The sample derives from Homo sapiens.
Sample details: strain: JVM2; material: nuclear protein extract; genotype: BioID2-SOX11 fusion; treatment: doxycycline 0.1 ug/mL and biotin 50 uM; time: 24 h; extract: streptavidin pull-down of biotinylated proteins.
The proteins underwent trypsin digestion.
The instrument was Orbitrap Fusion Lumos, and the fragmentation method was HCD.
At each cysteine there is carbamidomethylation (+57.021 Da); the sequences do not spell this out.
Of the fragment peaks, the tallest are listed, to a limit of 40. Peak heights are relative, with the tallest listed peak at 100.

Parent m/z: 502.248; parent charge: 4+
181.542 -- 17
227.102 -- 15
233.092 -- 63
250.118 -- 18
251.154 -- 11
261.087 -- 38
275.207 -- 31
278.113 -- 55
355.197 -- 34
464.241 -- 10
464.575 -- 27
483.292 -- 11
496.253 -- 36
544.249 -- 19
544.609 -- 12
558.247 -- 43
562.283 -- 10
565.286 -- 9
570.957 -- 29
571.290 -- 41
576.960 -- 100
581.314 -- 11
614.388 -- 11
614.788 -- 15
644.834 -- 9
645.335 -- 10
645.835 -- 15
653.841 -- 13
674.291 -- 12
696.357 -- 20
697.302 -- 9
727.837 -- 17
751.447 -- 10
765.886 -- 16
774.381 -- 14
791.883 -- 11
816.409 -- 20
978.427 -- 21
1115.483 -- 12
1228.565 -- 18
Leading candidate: YNPTSHHTTTDHIPEKK
Estimated confidence: almost certain
Other candidates: none close
Modified residues: none
Elemental formula: C87H132N26O29
Cleavages seen: 8 of 16
Taxon: Homo sapiens
Peak annotations:
181.542 -- 17 "unassigned"
227.102 -- 15 "PE internal"
233.092 -- 63 "unassigned"
250.118 -- 18 "a2"
251.154 -- 11 "y4++"
261.087 -- 38 "b2-NH3"
275.207 -- 31 "y2"
278.113 -- 55 "b2"
355.197 -- 34 "PEK internal"
464.241 -- 10 "unassigned"
464.575 -- 27 "unassigned"
483.292 -- 11 "y4-H2O"
496.253 -- 36 "unassigned"
544.249 -- 19 "unassigned"
544.609 -- 12 "y14+++"
558.247 -- 43 "unassigned"
562.283 -- 10 "unassigned"
565.286 -- 9 "unassigned"
570.957 -- 29 "unassigned"
571.290 -- 41 "unassigned"
576.960 -- 100 "y15+++"
581.314 -- 11 "unassigned"
614.388 -- 11 "y5"
614.788 -- 15 "unassigned"
644.834 -- 9 "y11-H2O++"
645.335 -- 10 "y11-H2O++ M+1"
645.835 -- 15 "y11-H2O++ M+2"
653.841 -- 13 "y11++"
674.291 -- 12 "unassigned"
696.357 -- 20 "unassigned"
697.302 -- 9 "unassigned"
727.837 -- 17 "unassigned"
751.447 -- 10 "y6"
765.886 -- 16 "y13++"
774.381 -- 14 "unassigned"
791.883 -- 11 "unassigned"
816.409 -- 20 "y14++"
978.427 -- 21 "unassigned"
1115.483 -- 12 "unassigned"
1228.565 -- 18 "unassigned"